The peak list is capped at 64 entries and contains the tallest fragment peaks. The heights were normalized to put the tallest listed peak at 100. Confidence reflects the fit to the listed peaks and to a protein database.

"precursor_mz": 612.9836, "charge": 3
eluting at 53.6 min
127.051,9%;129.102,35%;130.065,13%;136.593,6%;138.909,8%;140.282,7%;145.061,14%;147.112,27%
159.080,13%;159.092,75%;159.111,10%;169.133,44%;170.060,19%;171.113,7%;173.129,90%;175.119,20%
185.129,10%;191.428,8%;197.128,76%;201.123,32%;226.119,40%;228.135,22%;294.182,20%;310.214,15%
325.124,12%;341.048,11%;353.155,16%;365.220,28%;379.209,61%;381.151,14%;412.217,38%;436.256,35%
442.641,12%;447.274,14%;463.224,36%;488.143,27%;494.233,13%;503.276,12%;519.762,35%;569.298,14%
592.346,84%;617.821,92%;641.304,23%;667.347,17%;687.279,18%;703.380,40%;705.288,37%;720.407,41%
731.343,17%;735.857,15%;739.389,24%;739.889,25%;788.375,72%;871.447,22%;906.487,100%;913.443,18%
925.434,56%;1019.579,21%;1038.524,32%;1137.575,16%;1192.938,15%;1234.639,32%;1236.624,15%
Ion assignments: 129.10 = y1-18, 147.11 = y1, 159.09 = imm. W, 173.13 = a2, 201.12 = b2, 228.14 = int. GVA, 294.18 = y2, 365.22 = y3, 436.26 = y4, 592.35 = y6, 687.28 = b7-18, 703.38 = y7-17, 705.29 = b7, 720.41 = y7, 906.49 = y8, 913.44 = b9-18, 1019.58 = y9
Top candidate: TVQGDGM[Oxidation]LLWQGVAAFK
Confidence: 99%
Also possible: none
PTMs: oxidation on M7 | Formula: C83H129N21O24S | Intensity explained: 40% | Bond coverage: 10 of 16 | Protein match: Shikimate dehydrogenase (NADP(+)) (aroE, B0ME96) | Location: 255-271 | Precursor neutral mass: 1835.929 Da

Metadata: Species listed for the study: Anaerostipes caccae and Pseudoramibacter alactolyticus. The sample: material: cells; time: mid-exponential phase. Proteins were digested with trypsin. Instrument: Q Exactive, HCD.